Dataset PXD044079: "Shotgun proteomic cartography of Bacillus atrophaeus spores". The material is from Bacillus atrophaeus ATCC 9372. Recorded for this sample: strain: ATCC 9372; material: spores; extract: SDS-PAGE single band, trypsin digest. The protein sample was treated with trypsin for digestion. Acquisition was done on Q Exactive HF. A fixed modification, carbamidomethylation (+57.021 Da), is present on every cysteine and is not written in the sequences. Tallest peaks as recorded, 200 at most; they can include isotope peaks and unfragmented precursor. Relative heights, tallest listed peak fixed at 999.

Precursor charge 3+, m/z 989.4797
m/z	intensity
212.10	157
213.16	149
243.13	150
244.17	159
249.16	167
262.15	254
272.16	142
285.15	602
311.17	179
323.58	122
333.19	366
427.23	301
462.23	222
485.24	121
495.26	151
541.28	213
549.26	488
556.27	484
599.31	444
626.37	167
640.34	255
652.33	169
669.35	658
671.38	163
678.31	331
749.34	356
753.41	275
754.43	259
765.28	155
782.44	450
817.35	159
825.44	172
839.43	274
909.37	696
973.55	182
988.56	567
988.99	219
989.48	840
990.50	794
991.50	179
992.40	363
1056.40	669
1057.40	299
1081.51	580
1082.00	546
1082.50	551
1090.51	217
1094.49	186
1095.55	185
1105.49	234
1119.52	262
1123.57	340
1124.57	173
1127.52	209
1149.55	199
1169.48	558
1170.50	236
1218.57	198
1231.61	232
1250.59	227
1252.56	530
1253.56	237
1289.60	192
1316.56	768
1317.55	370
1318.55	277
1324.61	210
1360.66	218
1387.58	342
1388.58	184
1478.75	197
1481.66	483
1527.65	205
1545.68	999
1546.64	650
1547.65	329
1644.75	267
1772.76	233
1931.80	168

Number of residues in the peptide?
The peptide is 29 residues long.

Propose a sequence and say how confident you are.
GVQAAEILGAQGVQVGTAFLM[+15.9949]CAESEASR, very strong

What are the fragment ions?
int EI = 243.13 | y2 = 262.15 | b3 = 285.15 | y3 = 333.19 | b5 = 427.23 | y4 = 462.23 | y5 = 549.26 | b6 = 556.27 | b7-NH3 = 652.33 | b7 = 669.35 | y6 = 678.31 | y7 = 749.34 | b8 = 782.44 | y8 = 909.37 | prec+++ = 989.48 | y9 = 1056.40 | y9 13C = 1057.40 | y10-CH4SO = 1105.49 | y22++ = 1149.55 | y10 = 1169.48 | y10 13C = 1170.50 | y11-CH4SO = 1252.56 | y11-CH4SO 13C = 1253.56 | y11 = 1316.56 | y12 = 1387.58 | y12 13C = 1388.58 | y14-CH4SO = 1481.66 | y14-H2O = 1527.65 | y14 = 1545.68 | y15 = 1644.75 | y16 = 1772.76

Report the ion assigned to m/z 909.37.
m/z 909.37 represents y8, namely the last 8 residues (CAESEASR), charge 1+.

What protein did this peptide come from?
Probable nitronate monooxygenase (BATR1942_13470, A0ABN3ZDC5), residues 219 to 247.

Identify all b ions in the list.
b3, b5, b6, b7 and b8.

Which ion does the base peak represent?
m/z 1545.68 is labelled y14, which refers to the last 14 residues (GTAFLMCAESEASR), charge 1+.